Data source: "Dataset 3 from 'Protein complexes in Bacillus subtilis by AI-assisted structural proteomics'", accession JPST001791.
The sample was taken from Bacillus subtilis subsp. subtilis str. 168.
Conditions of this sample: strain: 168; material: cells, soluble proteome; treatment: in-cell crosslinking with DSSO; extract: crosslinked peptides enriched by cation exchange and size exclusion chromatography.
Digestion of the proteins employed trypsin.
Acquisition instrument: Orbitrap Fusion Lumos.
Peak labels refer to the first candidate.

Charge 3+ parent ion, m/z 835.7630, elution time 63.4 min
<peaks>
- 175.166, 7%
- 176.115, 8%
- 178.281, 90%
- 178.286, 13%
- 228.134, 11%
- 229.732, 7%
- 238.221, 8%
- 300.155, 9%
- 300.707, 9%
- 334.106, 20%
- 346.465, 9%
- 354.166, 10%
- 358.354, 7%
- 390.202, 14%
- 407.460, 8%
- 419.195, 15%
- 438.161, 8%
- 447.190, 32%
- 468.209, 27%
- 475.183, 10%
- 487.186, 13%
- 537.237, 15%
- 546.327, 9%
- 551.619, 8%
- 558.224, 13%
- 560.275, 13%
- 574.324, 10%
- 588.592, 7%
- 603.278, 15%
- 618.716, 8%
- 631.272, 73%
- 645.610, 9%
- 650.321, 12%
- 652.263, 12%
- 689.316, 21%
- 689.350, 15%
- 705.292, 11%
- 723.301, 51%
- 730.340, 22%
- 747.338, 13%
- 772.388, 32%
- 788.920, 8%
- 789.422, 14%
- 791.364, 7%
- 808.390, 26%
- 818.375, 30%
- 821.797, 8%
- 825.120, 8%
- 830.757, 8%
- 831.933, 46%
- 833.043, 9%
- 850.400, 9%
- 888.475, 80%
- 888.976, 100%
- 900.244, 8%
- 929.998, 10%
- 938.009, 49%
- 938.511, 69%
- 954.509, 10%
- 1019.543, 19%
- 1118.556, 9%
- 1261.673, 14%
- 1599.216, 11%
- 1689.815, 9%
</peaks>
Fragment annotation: y12+ (1261.673) | y16++ (831.933) | y17++ (888.475) | y18++ (938.009) | y19++ (1019.543) | b3+ (354.166) | b4+ (468.209) | b5+ (631.272) | b6+ (730.340) | b16++ (850.400) | a5+ (603.278) | y17++ isotope (888.976) | y18++ isotope (938.511)
Best hit: [Gln->pyro-Glu]-QELNYVLSNSLGFGGHNATLIFK
Certainty: probable
Next best: nothing close
Calculated monoisotopic mass: 2504.2700 Da; Explained intensity: 42%; Backbone bonds with an ion: 7 of 22; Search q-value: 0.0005; From protein: 3-oxoacyl-[acyl-carrier-protein] synthase 2 (fabF, O34340)